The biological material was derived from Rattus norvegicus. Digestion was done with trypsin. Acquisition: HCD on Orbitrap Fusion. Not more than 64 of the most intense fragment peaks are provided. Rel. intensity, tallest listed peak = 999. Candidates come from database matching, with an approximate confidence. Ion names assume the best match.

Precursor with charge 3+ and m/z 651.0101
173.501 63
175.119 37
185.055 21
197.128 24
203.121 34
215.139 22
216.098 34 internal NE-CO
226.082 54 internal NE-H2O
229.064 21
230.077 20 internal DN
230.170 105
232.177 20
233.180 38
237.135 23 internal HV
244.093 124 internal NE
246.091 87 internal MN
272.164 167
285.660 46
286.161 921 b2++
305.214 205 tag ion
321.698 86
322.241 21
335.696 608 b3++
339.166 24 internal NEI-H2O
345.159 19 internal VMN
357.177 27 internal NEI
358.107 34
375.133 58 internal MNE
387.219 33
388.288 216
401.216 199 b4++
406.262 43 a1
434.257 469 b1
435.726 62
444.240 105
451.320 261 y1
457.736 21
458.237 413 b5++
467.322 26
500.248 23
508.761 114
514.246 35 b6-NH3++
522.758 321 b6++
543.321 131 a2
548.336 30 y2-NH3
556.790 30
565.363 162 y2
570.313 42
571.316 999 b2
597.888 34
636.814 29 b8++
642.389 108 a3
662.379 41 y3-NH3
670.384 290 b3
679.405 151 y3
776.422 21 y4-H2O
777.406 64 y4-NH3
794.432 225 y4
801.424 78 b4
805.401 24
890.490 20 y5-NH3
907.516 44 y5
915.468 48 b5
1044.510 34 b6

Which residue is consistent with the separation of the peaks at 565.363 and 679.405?
Difference 114.042, in line with asparagine (N) (residue mass 114.043).

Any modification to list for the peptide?
Yes, it is modified: a TMTpro tag on the N-terminus and a TMTpro tag on K11.

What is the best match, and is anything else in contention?
[TMTpro]-EHVMNEIDNNK[TMTpro]
How sure: 0.99

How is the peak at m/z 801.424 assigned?
m/z 801.424 represents b4, namely the first 4 residues (EHVM), charge 1+.

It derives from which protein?
Nucleobindin-2 (Nucb2, Q9JI85), residues 299 to 309.

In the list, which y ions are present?
y1, y2, y3, y4 and y5.

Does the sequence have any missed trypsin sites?
No missed sites.